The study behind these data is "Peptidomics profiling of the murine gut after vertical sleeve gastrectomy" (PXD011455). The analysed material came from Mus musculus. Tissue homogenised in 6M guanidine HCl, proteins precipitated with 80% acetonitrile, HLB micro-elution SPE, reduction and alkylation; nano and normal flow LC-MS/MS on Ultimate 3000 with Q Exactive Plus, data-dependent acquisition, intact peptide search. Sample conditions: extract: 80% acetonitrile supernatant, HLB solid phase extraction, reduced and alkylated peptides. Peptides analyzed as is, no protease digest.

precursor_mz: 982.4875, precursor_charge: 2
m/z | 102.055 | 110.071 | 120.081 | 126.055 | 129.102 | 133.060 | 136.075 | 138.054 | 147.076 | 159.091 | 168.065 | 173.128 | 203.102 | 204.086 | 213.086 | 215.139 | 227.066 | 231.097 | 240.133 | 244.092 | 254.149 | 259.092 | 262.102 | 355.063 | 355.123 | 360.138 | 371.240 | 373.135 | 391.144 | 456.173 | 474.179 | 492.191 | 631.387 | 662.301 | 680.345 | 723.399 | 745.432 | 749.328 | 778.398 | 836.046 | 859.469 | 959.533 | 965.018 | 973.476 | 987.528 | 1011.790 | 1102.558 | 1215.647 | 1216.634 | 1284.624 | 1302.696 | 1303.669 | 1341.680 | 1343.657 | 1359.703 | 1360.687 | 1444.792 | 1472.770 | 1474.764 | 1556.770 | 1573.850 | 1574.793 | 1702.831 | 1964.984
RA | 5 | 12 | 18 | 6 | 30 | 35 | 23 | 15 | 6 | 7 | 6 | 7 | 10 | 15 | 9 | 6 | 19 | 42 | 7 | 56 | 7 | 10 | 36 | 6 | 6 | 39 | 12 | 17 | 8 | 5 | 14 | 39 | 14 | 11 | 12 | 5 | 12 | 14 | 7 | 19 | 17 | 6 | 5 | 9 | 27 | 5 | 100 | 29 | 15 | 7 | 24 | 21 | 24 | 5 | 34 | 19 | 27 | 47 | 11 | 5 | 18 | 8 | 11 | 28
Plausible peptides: {"ITRIFNNGADLSGITEEN": "almost certain"}
Elemental formula: C83H134N24O31
Calculated monoisotopic mass: 1962.9647 Da
Explained intensity: 69%
Backbone bonds with an ion: 14 of 17
Measured neutral mass: 1962.960 Da
Order not fixed by the main ion series: I1-T2, I4-F5, G8-A9
Fragment matches: imm(E) 102.06 | imm(F) 120.08 | y1 133.06 | int TE-CO 203.10 | int TE-H2O 213.09 | b2 215.14 | int TE 231.10 | y2-H2O 244.09 | int EE 259.09 | y2 262.10 | int TEE 360.14 | b3 371.24 | y3-H2O 373.14 | y3 391.14 | y4-H2O 474.18 | y4 492.19 | b5 631.39 | y6 662.30 | b13^2 680.35 | b6 745.43 | y7 749.33 | b7 859.47 | a9 959.53 | parent-H2O^2 973.48 | b9 987.53 | b10 1102.56 | b11 1215.65 | b12 1302.70 | b13-H2O 1341.68 | b13 1359.70 | a14 1444.79 | b14 1472.77 | b15 1573.85